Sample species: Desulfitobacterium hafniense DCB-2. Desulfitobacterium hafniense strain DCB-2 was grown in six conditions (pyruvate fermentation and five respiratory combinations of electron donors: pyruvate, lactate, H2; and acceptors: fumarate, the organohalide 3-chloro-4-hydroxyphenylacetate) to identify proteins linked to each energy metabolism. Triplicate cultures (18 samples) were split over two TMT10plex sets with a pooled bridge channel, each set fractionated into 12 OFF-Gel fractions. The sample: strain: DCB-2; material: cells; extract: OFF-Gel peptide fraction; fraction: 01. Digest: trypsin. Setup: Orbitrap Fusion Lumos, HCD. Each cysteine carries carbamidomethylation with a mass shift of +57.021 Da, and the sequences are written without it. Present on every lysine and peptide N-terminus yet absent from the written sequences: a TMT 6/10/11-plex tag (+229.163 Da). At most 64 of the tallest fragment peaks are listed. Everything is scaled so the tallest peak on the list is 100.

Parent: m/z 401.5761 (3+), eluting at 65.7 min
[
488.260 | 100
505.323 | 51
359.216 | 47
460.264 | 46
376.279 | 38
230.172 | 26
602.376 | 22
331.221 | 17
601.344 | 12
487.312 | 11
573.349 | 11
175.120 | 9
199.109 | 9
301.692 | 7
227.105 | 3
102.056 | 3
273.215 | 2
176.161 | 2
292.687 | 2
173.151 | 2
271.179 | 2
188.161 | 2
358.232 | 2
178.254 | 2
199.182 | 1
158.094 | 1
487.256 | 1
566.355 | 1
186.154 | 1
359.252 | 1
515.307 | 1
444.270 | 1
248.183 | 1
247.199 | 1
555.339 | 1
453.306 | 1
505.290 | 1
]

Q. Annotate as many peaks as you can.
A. y1 +R at 175.120 | y2 +R at 331.221 | y5 +LTG at 602.376 | y5^2+ at 301.692 | y6^2+ +I at 358.232 | b1 +E at 359.216 | b2 +E at 488.260 | b3 +I at 601.344 | y1-17 at 158.094 | y5-18^2+ at 292.687 | a2 at 460.264 | a3 at 573.349 | imm(E) at 102.056 | whole tag at 230.172

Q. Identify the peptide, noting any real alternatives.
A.
1) EEILTGRR 0.90

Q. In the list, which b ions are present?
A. b1, b2 and b3.

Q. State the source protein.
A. Signal recognition particle receptor FtsY (ftsY, B8FRM3), residues 31 to 38.

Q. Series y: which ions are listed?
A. y1, y2, y5 and y6.